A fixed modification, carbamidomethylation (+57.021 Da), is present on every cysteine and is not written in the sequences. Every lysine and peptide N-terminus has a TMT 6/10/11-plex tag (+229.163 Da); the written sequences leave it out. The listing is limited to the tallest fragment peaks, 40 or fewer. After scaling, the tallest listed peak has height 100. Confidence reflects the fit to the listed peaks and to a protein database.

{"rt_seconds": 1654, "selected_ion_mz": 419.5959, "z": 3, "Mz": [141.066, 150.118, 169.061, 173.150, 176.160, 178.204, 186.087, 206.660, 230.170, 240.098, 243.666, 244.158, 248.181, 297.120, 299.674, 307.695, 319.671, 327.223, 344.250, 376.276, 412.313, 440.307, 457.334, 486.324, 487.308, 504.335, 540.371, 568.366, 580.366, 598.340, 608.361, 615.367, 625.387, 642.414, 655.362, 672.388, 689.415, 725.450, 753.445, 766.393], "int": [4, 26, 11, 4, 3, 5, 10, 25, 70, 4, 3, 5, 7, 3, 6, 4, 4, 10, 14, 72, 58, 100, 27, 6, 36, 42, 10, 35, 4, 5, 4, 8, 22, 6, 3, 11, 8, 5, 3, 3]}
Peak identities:
376.28 y1
504.34 y2
689.42 y4
327.22 b1
440.31 b2
568.37 b3
625.39 b4
753.45 b5
486.32 y2-18
487.31 y2-17
244.16 y2-17^2
615.37 y3-17
672.39 y4-17
608.36 b4-17
412.31 a2
540.37 a3
725.45 a5
186.09 QG internal
230.17 whole tag
Candidates, best first:
  PIQGQQK [99%]
Modified residues: only the fixed ones
Formula: C50[13C]8H99N13[15N]2O15
Share of listed intensity explained: 75%
Backbone bonds with an ion: 6 of 6
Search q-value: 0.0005
Protein: Succinate dehydrogenase [ubiquinone] flavoprotein subunit, mitochondrial (Sdha, Q8K2B3)
Position in protein: 609-615
Stretches of unproven order: none

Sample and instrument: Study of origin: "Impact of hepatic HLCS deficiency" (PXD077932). The sample derives from Mus musculus. Recorded for this sample: run type: fraction series; material: liver; genotype: Hlcs floxed; time: 24 h fasted; tmt mix: eGFP-injected control and iCre-injected Hlcs liver knockout; fraction: 5. The peptides come from proteins digested with trypsin. Instrument: Orbitrap Fusion Lumos, HCD.